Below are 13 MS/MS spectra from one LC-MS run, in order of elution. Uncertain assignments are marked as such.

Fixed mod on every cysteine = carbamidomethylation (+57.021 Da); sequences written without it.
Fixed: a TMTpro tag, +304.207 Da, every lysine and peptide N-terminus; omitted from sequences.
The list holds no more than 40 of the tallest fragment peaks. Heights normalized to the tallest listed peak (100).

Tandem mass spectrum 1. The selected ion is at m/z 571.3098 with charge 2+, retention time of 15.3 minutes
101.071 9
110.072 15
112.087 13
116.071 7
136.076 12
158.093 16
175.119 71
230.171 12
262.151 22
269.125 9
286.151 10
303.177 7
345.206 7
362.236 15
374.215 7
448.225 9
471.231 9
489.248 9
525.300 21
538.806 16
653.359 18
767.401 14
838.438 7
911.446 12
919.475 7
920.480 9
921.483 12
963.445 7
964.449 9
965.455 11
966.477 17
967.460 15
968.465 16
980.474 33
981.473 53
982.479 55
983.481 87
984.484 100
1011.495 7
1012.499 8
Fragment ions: immonium Q = 101.071 | immonium R-NH3 = 112.087 | immonium Y = 136.076 | y1-NH3 = 158.093 | y1 = 175.119 | y2-NH3 = 286.151 | y2 = 303.177 | b1 = 362.236 | y3 = 374.215 | y4-NH3 = 471.231 | b2 = 525.300 | b3 = 653.359 | b4 = 767.401 | b5 = 838.438
Match: GYQNAQR isolated at M+1
Certainty: 99%

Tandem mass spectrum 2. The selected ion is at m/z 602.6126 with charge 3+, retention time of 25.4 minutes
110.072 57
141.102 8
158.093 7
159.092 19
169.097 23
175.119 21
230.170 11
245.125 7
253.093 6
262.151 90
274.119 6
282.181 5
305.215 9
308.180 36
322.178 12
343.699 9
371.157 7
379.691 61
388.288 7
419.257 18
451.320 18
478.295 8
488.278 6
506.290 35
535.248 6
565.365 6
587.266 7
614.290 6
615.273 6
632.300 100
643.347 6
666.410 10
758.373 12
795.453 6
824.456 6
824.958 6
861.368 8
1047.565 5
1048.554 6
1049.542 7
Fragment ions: immonium H = 110.072 | y1-NH3 = 158.093 | immonium W = 159.092 | y1 = 175.119 | y2-NH3 = 245.125 | int(HD) = 253.093 | y2 = 262.151 | cleaved tag = 305.215 | b3++ = 322.178 | int(DPSA) = 371.157 | b4++ = 379.691 | b1 = 419.257 | a2 = 478.295 | b2-H2O = 488.278 | b2 = 506.290 | y5 = 535.248 | b7++ = 587.266 | y6-H2O = 614.290 | y6-NH3 = 615.273 | y6 = 632.300 | b3 = 643.347 | b4 = 758.373 | y8 = 861.368
Match: NSHDWNDPSADSR isolated at M+1
Certainty: 99%

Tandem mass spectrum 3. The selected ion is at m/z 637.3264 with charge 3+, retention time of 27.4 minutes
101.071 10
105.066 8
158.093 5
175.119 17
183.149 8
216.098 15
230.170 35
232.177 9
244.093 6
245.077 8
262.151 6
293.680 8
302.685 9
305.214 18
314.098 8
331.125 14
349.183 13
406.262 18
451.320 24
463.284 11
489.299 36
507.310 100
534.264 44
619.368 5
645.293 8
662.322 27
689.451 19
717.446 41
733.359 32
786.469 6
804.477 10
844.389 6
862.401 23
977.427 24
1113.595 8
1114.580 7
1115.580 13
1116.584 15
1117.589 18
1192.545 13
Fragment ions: immonium Q = 101.071 | y1-NH3 = 158.093 | y1 = 175.119 | int(SQ) = 216.098 | int(QD) = 244.093 | int(DE) = 245.077 | y2 = 262.151 | cleaved tag = 305.214 | int(SQD) = 331.125 | y3 = 349.183 | b1 = 406.262 | b2-H2O = 489.299 | b2 = 507.310 | y5 = 534.264 | y6-NH3 = 645.293 | y6 = 662.322 | a4 = 689.451 | b4 = 717.446 | y7 = 733.359 | b5-H2O = 786.469 | b5 = 804.477 | y8-H2O = 844.389 | y8 = 862.401 | y9 = 977.427
Match: TTPISQDEAQGQSSR isolated at M+1
Certainty: 99%

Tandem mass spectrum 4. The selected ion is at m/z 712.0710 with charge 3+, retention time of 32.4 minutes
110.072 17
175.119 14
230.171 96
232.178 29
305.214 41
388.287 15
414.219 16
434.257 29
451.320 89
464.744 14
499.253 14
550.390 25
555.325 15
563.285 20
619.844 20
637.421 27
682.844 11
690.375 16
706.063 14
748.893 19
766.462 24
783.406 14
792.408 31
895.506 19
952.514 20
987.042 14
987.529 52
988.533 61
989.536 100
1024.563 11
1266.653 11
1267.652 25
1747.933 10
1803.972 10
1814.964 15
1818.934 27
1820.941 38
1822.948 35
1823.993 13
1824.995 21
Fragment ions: cleaved tag = 305.214 | b1 = 434.257 | y1 = 451.320 | y2 = 550.390 | b4++ = 555.325 | b5++ = 619.844 | y3 = 637.421 | parent-NH3+++ = 706.063 | b7++ = 748.893 | y4 = 766.462 | b8-H2O++ = 783.406 | b8++ = 792.408 | y5 = 895.506
Match: EKNEEEESVK isolated at M+1
Certainty: 99%

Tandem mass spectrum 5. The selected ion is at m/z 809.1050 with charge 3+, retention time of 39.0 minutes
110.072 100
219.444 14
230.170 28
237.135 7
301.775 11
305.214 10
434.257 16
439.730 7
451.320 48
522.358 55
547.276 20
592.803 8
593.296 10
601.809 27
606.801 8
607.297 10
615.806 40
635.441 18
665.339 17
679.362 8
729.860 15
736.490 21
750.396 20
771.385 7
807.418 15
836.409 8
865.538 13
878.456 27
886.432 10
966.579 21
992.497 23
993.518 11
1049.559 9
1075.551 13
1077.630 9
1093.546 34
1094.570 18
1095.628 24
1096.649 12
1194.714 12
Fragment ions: immonium H = 110.072 | int(HV) = 237.135 | cleaved tag = 305.214 | b1 = 434.257 | y1 = 451.320 | y2 = 522.358 | b10-H2O++ = 606.801 | b10-NH3++ = 607.297 | b10++ = 615.806 | y3 = 635.441 | b11++ = 665.339 | b4 = 679.362 | b12++ = 729.860 | y4 = 736.490 | b5 = 750.396 | b13-H2O++ = 771.385 | b6 = 807.418 | y5 = 865.538 | b7 = 878.456 | b15-H2O++ = 886.432 | y6 = 966.579 | b8 = 992.497 | b9 = 1093.546 | y7 = 1095.628
Match: ESTGAGANTHVETETLAK isolated at M+1
Certainty: 99%

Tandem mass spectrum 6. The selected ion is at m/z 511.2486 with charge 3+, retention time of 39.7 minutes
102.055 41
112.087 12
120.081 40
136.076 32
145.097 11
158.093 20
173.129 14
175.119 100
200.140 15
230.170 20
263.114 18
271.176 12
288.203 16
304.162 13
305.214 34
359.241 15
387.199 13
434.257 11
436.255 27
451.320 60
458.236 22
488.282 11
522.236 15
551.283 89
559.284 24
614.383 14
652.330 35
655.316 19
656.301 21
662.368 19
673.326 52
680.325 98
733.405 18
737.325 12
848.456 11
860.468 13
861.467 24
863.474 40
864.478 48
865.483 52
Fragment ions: immonium E = 102.055 | immonium R-NH3 = 112.087 | y1-NH3 = 158.093 | y1 = 175.119 | y2 = 304.162 | cleaved tag = 305.214 | y3-CH4SO = 387.199 | b1 = 436.255 | y4-CH4SO = 458.236 | y4 = 522.236 | b2 = 551.283 | y5-CH4SO = 559.284 | a3 = 652.330 | y6-CH4SO = 673.326 | b3 = 680.325 | y6 = 737.325
Match: MDEINTAM(ox)ER isolated at M+2
Certainty: 99%

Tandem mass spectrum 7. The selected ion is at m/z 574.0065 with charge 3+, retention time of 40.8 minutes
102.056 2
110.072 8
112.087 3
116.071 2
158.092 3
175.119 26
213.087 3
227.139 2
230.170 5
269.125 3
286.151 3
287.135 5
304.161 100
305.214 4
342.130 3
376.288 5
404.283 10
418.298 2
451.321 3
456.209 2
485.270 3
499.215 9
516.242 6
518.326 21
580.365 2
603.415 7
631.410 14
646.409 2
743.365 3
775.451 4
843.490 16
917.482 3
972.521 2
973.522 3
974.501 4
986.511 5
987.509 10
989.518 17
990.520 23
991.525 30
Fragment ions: immonium E = 102.056 | immonium H = 110.072 | cleaved tag = 305.214 | b1 = 418.298 | y1 = 451.321 | b6++ = 485.270 | y2 = 580.365 | b3 = 646.409 | b4 = 775.451
Match: LVEEHGAVEK isolated at M+1
Certainty: 80%

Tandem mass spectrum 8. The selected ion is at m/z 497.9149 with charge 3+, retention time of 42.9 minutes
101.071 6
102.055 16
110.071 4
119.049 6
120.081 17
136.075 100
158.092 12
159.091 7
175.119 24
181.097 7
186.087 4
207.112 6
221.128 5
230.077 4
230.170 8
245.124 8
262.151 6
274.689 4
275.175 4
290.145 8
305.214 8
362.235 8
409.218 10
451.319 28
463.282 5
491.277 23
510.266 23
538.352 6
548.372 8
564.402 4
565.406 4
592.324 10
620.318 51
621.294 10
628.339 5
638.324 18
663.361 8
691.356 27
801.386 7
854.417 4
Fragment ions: immonium Q = 101.071 | immonium E = 102.055 | immonium F = 120.081 | immonium Y = 136.075 | y1-NH3 = 158.092 | y1 = 175.119 | y2-NH3 = 245.124 | y2 = 262.151 | cleaved tag = 305.214 | b1 = 362.235 | y3 = 409.218 | a2 = 463.282 | b2 = 491.277 | y4 = 510.266 | a3 = 592.324 | b3 = 620.318 | y5-NH3 = 621.294 | y5 = 638.324 | a4 = 663.361 | b4 = 691.356 | y6 = 801.386 | b5 = 854.417
Match: GEEAYQTFSR
Certainty: 90%

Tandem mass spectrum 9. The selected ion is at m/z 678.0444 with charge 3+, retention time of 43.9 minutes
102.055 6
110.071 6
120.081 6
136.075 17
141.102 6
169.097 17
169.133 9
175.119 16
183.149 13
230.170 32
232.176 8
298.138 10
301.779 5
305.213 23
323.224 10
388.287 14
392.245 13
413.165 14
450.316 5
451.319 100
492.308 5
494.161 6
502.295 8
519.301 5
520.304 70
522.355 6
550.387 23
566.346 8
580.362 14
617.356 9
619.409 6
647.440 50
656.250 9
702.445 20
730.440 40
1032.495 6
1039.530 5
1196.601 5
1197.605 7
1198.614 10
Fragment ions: immonium E = 102.055 | int(PA-CO) = 141.102 | int(PA) = 169.097 | int(PAE) = 298.138 | cleaved tag = 305.213 | b1 = 392.245 | int(PAEN(deam)) = 413.165 | y1 = 451.319 | a2 = 492.308 | b2-H2O = 502.295 | b2 = 520.304 | y2 = 550.387 | b3 = 617.356 | y3 = 647.440 | int(PAEN(deam)NE) = 656.250 | a4 = 702.445 | b4 = 730.440
Match: SQPIPAEN(deam)NEPVK
Certainty: 55%
Close rivals: SQPIPAENN(deam)EPVK - 35%

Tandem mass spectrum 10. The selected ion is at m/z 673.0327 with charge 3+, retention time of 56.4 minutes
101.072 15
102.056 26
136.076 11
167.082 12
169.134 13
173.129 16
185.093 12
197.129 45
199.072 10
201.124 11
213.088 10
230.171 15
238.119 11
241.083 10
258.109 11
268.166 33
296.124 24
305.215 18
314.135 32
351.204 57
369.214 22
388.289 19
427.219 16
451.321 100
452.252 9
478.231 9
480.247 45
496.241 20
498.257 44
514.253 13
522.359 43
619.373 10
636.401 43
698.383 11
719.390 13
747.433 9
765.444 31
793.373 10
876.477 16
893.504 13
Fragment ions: immonium E = 102.056 | cleaved tag = 305.215 | y1 = 451.321 | y3 = 698.383 | b4 = 719.390
Match: EIDGLESNGVSCK isolated at M+1
Certainty: 20%
Close rivals: EIDGLESN(deam)GVSCK - 5%
The 1 Da shift has two readings: isotope or deamidation.

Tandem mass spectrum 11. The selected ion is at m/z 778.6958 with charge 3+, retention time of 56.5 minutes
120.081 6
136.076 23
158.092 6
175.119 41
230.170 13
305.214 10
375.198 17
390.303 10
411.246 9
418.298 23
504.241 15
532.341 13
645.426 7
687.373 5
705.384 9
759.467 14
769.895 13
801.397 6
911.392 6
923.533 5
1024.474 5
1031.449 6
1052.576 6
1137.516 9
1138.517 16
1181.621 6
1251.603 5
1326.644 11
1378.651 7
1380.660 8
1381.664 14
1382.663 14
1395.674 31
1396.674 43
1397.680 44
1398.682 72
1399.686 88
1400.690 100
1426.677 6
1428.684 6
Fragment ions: immonium F = 120.081 | immonium Y = 136.076 | y1-NH3 = 158.092 | y1 = 175.119 | cleaved tag = 305.214 | y3 = 411.246 | b5-H2O = 687.373 | b5 = 705.384 | y7 = 801.397 | y9 = 1031.449
Match: AQGGSYGETFDDGAFDHVR isolated at M+1
Certainty: 80%

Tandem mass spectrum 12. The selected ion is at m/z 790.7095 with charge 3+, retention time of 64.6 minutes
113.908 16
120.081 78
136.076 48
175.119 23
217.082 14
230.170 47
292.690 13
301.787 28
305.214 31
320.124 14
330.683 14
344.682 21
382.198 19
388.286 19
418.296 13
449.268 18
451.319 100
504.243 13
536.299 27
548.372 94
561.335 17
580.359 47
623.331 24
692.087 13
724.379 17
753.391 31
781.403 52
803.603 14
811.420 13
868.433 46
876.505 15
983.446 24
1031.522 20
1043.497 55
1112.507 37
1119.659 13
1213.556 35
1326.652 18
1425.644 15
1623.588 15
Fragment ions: immonium F = 120.081 | immonium Y = 136.076 | y1 = 175.119 | int(DT) = 217.082 | cleaved tag = 305.214 | int(GFD) = 320.124 | b2 = 449.268 | b3 = 536.299 | b4 = 623.331 | b5 = 724.379 | y6 = 753.391 | b6 = 781.403 | y8 = 983.446 | b8 = 1043.497
Match: GSSSTGFDLTEDDTNYISR isolated at M+1
Certainty: 99%

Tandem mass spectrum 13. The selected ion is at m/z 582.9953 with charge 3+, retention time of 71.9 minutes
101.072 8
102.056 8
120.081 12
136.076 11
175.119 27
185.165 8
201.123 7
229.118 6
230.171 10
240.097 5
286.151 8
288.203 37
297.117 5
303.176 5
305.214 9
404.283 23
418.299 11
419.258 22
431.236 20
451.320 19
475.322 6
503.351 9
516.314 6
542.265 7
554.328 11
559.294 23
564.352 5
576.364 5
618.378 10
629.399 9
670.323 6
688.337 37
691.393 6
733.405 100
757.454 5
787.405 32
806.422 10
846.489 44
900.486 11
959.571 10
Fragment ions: immonium Q = 101.072 | immonium E = 102.056 | y1 = 175.119 | int(DI-CO) = 201.123 | int(DI) = 229.118 | y2-NH3 = 286.151 | y2 = 303.176 | cleaved tag = 305.214 | b1 = 404.283 | y4 = 431.236 | b2 = 503.351 | y5-NH3 = 542.265 | y5 = 559.294 | b3 = 618.378 | y6-H2O = 670.323 | y6 = 688.337 | b4 = 733.405 | y7 = 787.405 | b5 = 846.489 | y8 = 900.486 | b6 = 959.571
Match: VVDDILVEQGAQR isolated at M+1
Certainty: 99%

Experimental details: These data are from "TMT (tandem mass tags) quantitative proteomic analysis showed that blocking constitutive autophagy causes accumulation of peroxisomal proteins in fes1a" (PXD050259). Sample source (organism): Arabidopsis thaliana. The protease used was trypsin. Acquired on Q Exactive HF with HCD.